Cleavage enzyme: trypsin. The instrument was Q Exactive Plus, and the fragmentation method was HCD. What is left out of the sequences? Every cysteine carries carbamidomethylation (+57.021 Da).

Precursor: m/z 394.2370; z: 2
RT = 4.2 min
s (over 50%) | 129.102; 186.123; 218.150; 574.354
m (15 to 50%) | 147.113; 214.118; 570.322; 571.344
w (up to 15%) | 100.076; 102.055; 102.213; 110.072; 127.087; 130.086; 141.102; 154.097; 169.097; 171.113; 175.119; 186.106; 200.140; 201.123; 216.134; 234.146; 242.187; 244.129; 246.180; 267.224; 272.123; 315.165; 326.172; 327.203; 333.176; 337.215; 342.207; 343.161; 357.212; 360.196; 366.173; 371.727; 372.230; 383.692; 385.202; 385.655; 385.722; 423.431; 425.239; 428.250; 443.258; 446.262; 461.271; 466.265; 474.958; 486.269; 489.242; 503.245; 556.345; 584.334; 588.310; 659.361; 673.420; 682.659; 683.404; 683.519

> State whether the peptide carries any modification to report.
The answer is no.

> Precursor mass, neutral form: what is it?
It comes to 786.459 Da, via (m/z − 1.00728) × 2.

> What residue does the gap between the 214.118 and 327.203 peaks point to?
The residue mass of leucine or isoleucine (L/I) is 113.084, which matches the gap of 113.085.

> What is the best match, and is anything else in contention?
NVIKDAK [0.99]

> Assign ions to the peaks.
129.102 y1-H2O | 130.086 y1-NH3 | 147.113 y1 | 186.123 a2 | 200.140 y2-H2O | 201.123 y2-NH3 | 214.118 b2 | 216.134 internal KD-CO | 218.150 y2 | 242.187 internal IK | 244.129 internal KD | 315.165 y3-H2O | 327.203 b3 | 333.176 y3 | 337.215 y6(2+) | 357.212 internal IKD | 385.722 precursor-NH3(2+) | 428.250 internal IKDA | 443.258 y4-H2O | 461.271 y4 | 556.345 y5-H2O | 570.322 b5 | 574.354 y5 | 673.420 y6

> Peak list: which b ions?
b2, b3 and b5.

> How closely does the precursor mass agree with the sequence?
The calculated m/z is 394.2373, so the error is -0.6 ppm.

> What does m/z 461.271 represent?
The peak at m/z 461.271 is assigned to y4, which represents the last 4 residues (KDAK), charge 1+.